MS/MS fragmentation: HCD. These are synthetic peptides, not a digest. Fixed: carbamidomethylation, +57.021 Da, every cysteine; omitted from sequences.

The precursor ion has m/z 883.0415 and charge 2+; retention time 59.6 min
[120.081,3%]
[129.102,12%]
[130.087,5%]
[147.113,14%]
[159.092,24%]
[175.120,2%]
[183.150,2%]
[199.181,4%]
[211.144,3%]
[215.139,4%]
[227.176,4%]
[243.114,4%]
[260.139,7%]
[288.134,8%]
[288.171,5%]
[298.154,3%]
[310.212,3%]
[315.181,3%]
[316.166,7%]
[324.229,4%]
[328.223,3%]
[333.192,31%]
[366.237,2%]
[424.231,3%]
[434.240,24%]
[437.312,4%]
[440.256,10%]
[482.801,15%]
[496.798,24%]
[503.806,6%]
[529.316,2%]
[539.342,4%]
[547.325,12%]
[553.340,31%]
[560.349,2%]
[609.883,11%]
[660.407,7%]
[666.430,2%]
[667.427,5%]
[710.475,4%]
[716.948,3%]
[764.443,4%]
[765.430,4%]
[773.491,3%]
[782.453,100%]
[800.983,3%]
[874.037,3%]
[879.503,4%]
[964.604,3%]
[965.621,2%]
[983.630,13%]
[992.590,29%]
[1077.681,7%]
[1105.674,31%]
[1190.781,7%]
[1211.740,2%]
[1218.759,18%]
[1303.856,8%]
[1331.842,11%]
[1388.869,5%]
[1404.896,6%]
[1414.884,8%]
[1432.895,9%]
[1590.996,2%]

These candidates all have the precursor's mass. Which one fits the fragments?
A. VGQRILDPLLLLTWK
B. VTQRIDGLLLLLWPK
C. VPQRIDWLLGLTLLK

VGQRILDPLLLLTWK, labeled A. Count the b and y ions that match: 22 for A, 1 for B and 1 for C.

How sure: 99%
Fragment assignments:
- 129.102: a2
- 130.087: y1-17
- 147.113: y1
- 159.092: imm. W
- 183.150: PL-28 internal
- 199.181: IL-28 internal
- 211.144: PL internal
- 215.139: LT internal
- 227.176: IL internal
- 260.139: TW-28 internal
- 288.134: TW internal
- 310.212: LLT-18 internal
- 315.181: y2-18
- 316.166: y2-17
- 324.229: PLL internal
- 328.223: LLT internal
- 333.192: y2
- 424.231: b4-17
- 434.240: y3
- 437.312: PLLL internal
- 440.256: b8^2+
- 496.798: b9^2+
- 529.316: y4-18
- 547.325: y4
- 553.340: b10^2+
- 609.883: b11^2+
- 660.407: y5
- 666.430: b12^2+
- 667.427: b6
- 716.948: b13^2+
- 764.443: b7-18
- 765.430: b7-17
- 773.491: y6
- 782.453: b7
- 800.983: b14-18^2+
- 874.037: precursor-18^2+
- 879.503: b8
- 965.621: y8-18
- 983.630: y8
- 992.590: b9
- 1077.681: a10
- 1105.674: b10
- 1211.740: y10
- 1218.759: b11
- 1303.856: a12
- 1331.842: b12
- 1404.896: a13
- 1414.884: b13-18
- 1432.895: b13